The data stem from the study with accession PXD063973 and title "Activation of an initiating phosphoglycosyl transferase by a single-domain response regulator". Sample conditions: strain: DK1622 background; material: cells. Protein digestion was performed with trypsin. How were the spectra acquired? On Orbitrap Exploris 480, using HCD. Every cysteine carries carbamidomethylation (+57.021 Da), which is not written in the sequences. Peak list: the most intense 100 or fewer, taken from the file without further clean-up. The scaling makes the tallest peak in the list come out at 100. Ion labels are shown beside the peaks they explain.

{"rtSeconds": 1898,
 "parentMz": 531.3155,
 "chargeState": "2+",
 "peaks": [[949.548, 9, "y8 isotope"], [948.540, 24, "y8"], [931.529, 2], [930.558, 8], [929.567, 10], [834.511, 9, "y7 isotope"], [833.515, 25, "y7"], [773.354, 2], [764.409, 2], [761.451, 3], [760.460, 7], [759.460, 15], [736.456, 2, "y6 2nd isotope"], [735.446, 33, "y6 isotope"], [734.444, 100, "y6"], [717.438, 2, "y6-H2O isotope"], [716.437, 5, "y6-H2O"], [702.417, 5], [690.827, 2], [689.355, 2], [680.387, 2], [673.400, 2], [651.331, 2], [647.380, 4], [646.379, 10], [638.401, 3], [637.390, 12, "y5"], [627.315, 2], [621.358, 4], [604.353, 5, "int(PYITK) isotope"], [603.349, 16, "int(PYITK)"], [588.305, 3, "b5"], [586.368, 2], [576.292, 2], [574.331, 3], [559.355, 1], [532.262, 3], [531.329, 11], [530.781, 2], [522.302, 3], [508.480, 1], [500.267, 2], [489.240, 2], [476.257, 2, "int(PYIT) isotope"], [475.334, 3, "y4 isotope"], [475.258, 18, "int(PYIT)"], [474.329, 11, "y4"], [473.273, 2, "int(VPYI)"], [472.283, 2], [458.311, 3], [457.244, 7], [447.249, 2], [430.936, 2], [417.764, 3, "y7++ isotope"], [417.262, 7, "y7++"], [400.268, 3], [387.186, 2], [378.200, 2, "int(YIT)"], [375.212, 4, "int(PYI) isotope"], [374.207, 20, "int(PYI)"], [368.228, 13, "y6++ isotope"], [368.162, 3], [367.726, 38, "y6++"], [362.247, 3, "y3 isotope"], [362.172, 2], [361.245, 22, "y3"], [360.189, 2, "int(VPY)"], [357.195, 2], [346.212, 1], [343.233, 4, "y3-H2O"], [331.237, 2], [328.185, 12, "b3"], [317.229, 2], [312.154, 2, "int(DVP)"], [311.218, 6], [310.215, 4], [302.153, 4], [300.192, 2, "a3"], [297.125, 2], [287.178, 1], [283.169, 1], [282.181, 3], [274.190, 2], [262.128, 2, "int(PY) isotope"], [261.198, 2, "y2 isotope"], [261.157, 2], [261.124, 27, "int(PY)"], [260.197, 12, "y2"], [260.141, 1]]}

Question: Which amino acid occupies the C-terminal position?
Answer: Leucine or isoleucine (L/I).

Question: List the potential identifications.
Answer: IDVPYITKL (confidence 99%)

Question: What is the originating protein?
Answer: PrkA protein (prkA, Q1D060), residues 367 to 375.

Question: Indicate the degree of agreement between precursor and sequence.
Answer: The deviation from the calculated m/z of 531.3157 is -0.4 ppm.

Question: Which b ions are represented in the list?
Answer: b3 and b5.